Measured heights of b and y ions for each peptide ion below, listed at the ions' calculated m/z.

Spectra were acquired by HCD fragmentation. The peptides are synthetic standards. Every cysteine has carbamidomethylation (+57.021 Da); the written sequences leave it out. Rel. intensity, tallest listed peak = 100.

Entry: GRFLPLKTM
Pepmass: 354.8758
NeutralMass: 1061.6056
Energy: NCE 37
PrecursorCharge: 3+
ions:
- [150.0583, 30, "y1"]
- [214.1299, 100, "b2"]
- [251.1060, 8, "y2"]
- [295.1725, 4, "y5^2+"]
- [361.1983, 54, "b3"]
- [379.2010, 18, "y3"]
- [474.2823, 16, "b4"]
- [492.2850, 4, "y4"]

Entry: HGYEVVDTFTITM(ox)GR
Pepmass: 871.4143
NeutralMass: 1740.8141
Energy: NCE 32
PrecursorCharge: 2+
ions:
- [175.1190, 5, "y1"]
- [195.0876, 100, "b2"]
- [232.1404, 5, "y2"]
- [358.1510, 40, "b3"]
- [379.1758, 3, "y3"]
- [480.2235, 7, "y4"]
- [487.1936, 55, "b4"]
- [586.2620, 50, "b5"]
- [593.3076, 3, "y5"]
- [685.3304, 24, "b6"]
- [694.3552, 8, "y6"]
- [800.3574, 22, "b7"]
- [841.4236, 7, "y7"]
- [901.4050, 6, "b8"]
- [942.4713, 22, "y8"]
- [1048.4734, 5, "b9"]
- [1057.4983, 29, "y9"]
- [1149.5211, 4, "b10"]
- [1156.5667, 34, "y10"]
- [1255.6351, 16, "y11"]
- [1262.6052, 3, "b11"]
- [1363.6528, 2, "b12"]
- [1384.6777, 15, "y12"]
- [1547.7410, 17, "y13"]
- [1604.7625, 16, "y14"]

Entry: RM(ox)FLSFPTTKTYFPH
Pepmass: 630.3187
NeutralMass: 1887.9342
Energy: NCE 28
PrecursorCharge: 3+
ions:
- [156.0768, 75, "y1"]
- [253.1295, 100, "y2"]
- [326.1678, 5, "b5^2+"]
- [396.7056, 8, "y6^2+"]
- [400.1979, 9, "y3"]
- [447.2294, 11, "y7^2+"]
- [448.2284, 5, "b7^2+"]
- [451.2122, 4, "b3"]
- [497.7533, 5, "y8^2+"]
- [546.2797, 62, "y9^2+"]
- [563.2612, 9, "y4"]
- [564.2963, 13, "b4"]
- [613.3235, 3, "b10^2+"]
- [619.8138, 8, "y10^2+"]
- [651.3283, 37, "b5"]
- [663.3299, 2, "y11^2+"]
- [663.8474, 13, "b11^2+"]
- [664.3090, 31, "y5"]
- [745.3790, 13, "b12^2+"]
- [792.4039, 16, "y6"]
- [793.4061, 6, "y13^2+"]
- [798.3967, 100, "b6"]
- [818.9133, 15, "b13^2+"]
- [867.4396, 10, "b14^2+"]
- [893.4516, 15, "y7"]
- [994.4993, 12, "y8"]
- [996.4971, 15, "b8"]
- [1091.5520, 15, "y9"]
- [1097.5448, 14, "b9"]